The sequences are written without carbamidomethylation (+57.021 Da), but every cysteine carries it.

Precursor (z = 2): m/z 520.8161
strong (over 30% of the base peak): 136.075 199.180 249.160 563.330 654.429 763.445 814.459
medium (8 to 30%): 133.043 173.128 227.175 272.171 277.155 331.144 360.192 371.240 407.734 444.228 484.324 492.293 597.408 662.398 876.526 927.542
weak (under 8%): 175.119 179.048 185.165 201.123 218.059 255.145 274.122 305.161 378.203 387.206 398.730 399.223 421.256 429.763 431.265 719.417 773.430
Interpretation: LLCGLLVPR (very high)
Mods: only the fixed ones; Formula: C47H85N13O11S; Calculated mass: 1039.6212 Da; Mass error: -3.4 ppm; Share of listed intensity explained: 51%; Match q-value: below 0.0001; From protein: Membrane frizzled-related protein (MFRP, Q9BY79); Protein positions: 519-527; Protein's organism: Homo sapiens; Order not fixed by the main ion series: none
Ion assignments: 133.04 C(cam) immonium | 175.12 y1 | 199.18 a2 | 218.06 internal CG | 227.18 b2 | 255.15 y2-NH3 | 272.17 y2 | 274.12 internal LC | 331.14 internal LCG | 371.24 y3 | 387.21 b3 | 399.22 y7-NH3^2+ | 407.73 y7^2+ | 444.23 b4 | 484.32 y4 | 597.41 y5 | 654.43 y6 | 814.46 y7 | 927.54 y8

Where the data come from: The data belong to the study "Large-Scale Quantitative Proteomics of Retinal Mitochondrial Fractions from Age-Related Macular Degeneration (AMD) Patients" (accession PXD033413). Source species: Homo sapiens. Conditions of this sample: material: retinal pigment epithelium, organelle-enriched fraction; clinical group: early AMD (Minnesota Grading System stage 2). Digested with trypsin. Instrument used: Orbitrap Fusion Lumos.